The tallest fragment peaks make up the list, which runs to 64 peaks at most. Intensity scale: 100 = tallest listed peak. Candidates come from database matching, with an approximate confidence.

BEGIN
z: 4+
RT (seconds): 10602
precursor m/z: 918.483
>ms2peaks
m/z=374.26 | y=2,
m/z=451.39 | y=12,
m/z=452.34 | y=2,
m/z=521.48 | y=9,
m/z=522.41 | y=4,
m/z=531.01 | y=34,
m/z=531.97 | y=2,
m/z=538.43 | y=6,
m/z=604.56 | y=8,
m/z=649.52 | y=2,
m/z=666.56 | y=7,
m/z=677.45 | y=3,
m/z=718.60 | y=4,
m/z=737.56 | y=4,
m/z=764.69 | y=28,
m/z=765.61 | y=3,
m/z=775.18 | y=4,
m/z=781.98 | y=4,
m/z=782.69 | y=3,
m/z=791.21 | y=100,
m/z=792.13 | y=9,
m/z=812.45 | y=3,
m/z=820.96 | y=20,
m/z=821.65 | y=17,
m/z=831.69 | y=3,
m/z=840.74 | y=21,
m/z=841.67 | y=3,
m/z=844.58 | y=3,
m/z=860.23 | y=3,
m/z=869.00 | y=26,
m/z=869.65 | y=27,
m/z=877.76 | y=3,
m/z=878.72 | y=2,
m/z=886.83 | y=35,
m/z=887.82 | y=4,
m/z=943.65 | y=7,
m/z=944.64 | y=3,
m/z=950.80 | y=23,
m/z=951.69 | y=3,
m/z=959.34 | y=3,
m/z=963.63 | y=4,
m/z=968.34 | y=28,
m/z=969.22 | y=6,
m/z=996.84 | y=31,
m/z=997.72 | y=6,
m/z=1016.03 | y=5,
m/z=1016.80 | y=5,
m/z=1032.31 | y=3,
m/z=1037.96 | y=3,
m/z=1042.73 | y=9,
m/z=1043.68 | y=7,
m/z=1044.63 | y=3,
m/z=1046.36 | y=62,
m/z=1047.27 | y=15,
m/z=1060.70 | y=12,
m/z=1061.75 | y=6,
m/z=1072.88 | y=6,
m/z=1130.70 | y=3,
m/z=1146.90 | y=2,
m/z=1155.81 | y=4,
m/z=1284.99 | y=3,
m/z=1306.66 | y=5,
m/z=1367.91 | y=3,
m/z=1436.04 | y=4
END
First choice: [+304.2071]-DNNPVVVLENELMYGVPFEFPPEAQSK[+304.2071]
ID confidence: 99%
Runners-up: none in contention
Modified residues: a TMTpro tag on the N-terminus and a TMTpro tag on K27
Explained intensity: 75%
Bonds covered: 17 of 26
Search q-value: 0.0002
Precursor neutral mass: 3669.903 Da
Order not shown by the fragments: D1-V5, E9-E11, P17-E19, P22-E23
Ion assignments:
m/z 451.39: y1
m/z 452.34: y1 isotope
m/z 521.48: y2-NH3
m/z 522.41: y2-NH3 isotope
m/z 531.01: y7 2+
m/z 538.43: y2
m/z 604.56: y8 2+
m/z 649.52: y3-NH3
m/z 666.56: y3
m/z 737.56: y4
m/z 764.69: b11 2+
m/z 791.21: y11 2+
m/z 820.96: b12 2+
m/z 840.74: y12 2+
m/z 844.58: b5
m/z 869.00: y13 2+
m/z 886.83: b13 2+
m/z 943.65: b6
m/z 944.64: b6 isotope
m/z 950.80: y14 2+
m/z 963.63: y6
m/z 968.34: b14 2+
m/z 996.84: b15 2+
m/z 1016.03: y15 2+
m/z 1042.73: b7
m/z 1046.36: b16 2+
m/z 1060.70: y7
m/z 1061.75: y7 isotope
m/z 1072.88: y16 2+
m/z 1155.81: b8

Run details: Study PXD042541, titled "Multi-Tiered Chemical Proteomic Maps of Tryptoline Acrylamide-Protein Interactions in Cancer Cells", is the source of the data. Source organism: Homo sapiens. The sample: strain: Ramos; material: cells. The proteins had been digested by trypsin. MS2 fragmentation method: CID. Fragments were measured at unit resolution, so match them within 0.5 m/z.